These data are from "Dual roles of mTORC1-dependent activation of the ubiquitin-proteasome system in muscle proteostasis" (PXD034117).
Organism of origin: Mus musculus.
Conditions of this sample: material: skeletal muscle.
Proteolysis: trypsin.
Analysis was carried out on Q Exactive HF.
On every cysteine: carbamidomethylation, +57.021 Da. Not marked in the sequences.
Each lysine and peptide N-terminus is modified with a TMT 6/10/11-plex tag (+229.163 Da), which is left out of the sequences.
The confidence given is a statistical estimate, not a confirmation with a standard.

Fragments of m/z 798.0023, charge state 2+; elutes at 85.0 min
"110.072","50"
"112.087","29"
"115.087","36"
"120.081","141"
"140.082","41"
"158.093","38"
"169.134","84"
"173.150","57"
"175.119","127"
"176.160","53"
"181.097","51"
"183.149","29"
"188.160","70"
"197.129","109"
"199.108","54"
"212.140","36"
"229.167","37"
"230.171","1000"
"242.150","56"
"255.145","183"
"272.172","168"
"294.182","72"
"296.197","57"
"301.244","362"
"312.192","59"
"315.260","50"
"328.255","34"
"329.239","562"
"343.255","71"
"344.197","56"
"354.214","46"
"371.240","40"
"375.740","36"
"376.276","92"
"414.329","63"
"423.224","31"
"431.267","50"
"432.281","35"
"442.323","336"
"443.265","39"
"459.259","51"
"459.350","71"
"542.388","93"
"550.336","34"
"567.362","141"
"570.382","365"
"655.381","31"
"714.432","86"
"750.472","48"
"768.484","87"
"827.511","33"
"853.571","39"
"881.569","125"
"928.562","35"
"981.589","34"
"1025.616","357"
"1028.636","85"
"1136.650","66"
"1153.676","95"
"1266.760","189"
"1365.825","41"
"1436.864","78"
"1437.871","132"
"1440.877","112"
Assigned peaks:
175.119	y1 +R
272.172	y2 +P
371.240	y3 +V
567.362	y5 +PV
714.432	y6 +F
827.511	y7 +I
928.562	y8 +T
1025.616	y9 +P
1153.676	y10 +Q
1266.760	y11 +L
329.239	b1 +V
442.323	b2 +L
570.382	b3 +Q
768.484	b5 +PT
881.569	b6 +I
1028.636	b7 +F
158.093	y1-NH3
255.145	y2-NH3
354.214	y3-NH3
550.336	y5-NH3
1136.650	y10-NH3
750.472	b5-H2O
301.244	a1
414.329	a2
542.388	a3
853.571	a6
169.134	internal PV-CO
181.097	internal PT-H2O
197.129	internal PV
199.108	internal PT
242.150	internal LQ
294.182	internal PTI-H2O
296.197	internal PVV
312.192	internal PTI
344.197	internal FPV
443.265	internal FPVV
459.259	internal PTIF
655.381	internal PTIFPV
112.087	imm. R-NH3
120.081	imm. F
230.171	intact tag
Rank 1: VLQPTIFPVVPR, near certain
Modified residues: only the fixed ones
Chemical formula: C74[13C]4H128N17[15N]O17
Mass error: +5.7 ppm
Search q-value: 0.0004
From protein: Long-chain-fatty-acid--CoA ligase 1 (Acsl1, P41216)
Position in protein: 358-369
Observed mass: 1593.990 Da
Residues whose order the peaks leave open: P8-V9